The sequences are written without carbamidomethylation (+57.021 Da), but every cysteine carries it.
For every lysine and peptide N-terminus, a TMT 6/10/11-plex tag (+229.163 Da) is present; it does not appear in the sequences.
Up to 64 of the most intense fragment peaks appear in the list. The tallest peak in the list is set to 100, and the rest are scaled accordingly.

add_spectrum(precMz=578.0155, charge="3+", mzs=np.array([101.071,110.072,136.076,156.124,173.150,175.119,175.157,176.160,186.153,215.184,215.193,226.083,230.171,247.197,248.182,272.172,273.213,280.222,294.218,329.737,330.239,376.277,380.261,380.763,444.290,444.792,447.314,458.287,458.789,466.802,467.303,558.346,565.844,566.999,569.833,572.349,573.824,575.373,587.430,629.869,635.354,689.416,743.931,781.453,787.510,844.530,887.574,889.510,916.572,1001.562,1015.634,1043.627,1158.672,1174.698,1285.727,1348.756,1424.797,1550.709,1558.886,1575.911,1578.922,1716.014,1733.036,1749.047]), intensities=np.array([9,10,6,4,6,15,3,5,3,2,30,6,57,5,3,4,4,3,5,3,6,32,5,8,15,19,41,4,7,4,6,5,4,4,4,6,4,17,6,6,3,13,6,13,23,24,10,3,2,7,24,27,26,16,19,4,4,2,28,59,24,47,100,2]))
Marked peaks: 101.071 [Imm-Q], 230.171 [tag ion], 294.218 [b1++], 329.737 [b2++], 376.277 [y1+], 447.314 [y2+], 458.287 [b5++], 558.346 [y3-NH3+], 575.373 [y3+], 587.430 [b1+], 689.416 [y4+], 787.510 [b3+], 844.530 [b4+], 1015.634 [a6+], 1043.627 [b6+], 1285.727 [b8+]
Candidates: {"KAEGAQNQAK": "99%"}
Mods: only the fixed ones
Monoisotopic mass: 1731.0248 Da
Precursor error: -0.1 ppm
Share of listed intensity explained: 35%
Bonds covered: 9 of 9
Observed mass: 1731.025 Da

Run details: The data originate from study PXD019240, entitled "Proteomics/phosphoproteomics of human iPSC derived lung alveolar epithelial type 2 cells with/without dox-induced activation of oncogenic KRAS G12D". The sample is from Homo sapiens. Experimental condition: strain: iPSC line with NKX2-1 GFP and SFTPC tdTomato reporters; material: iPSC-derived alveolar epithelial type 2 cells; genotype: doxycycline-inducible KRAS G12D in AAVS1; extract: whole proteome; tmt mix: doxycycline vs vehicle. Digest: trypsin. The mass spectrometer was Q Exactive HF-X. Fragment m/z values are singly charged equivalents where a charge could be assigned, and as recorded otherwise.